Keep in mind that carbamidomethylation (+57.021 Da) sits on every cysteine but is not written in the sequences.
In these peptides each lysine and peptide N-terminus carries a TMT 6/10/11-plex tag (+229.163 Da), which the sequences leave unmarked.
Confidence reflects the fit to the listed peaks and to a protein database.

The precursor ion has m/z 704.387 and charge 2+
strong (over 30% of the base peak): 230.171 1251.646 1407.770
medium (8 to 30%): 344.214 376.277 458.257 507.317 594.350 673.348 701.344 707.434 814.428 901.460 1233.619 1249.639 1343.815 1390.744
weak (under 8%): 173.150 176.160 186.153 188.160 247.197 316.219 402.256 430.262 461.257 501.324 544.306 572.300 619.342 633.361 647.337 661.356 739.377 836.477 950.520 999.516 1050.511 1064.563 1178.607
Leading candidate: NNNELSMK (confidence 99%)
PTMs: only the fixed ones
Bonds covered: 7 of 7
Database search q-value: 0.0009
Protein match: Peroxidasin homolog (PXDN, Q92626)
Species: Homo sapiens
Measured neutral mass: 1406.759 Da
Residues the ladder does not order: none
Peaks accounted for: 376.277 [y1], 507.317 [y2], 594.350 [y3], 707.434 [y4], 836.477 [y5], 950.520 [y6], 1064.563 [y7], 344.214 [b1], 458.257 [b2], 572.300 [b3], 701.344 [b4], 814.428 [b5], 901.460 [b6], 316.219 [a1], 430.262 [a2], 544.306 [a3], 673.348 [a4], 1407.770 [precursor], 230.171 [cleaved tag]

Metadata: Origin (species): Homo sapiens. Experimental condition: strain: iPSC line with NKX2-1 GFP and SFTPC tdTomato reporters; material: iPSC-derived alveolar epithelial type 2 cells; genotype: doxycycline-inducible KRAS G12D in AAVS1; extract: whole proteome; tmt mix: doxycycline vs vehicle. Digested with trypsin. The data come from Q Exactive HF-X. Processing: isotope clusters collapsed and converted to charge 1; other peaks left as measured.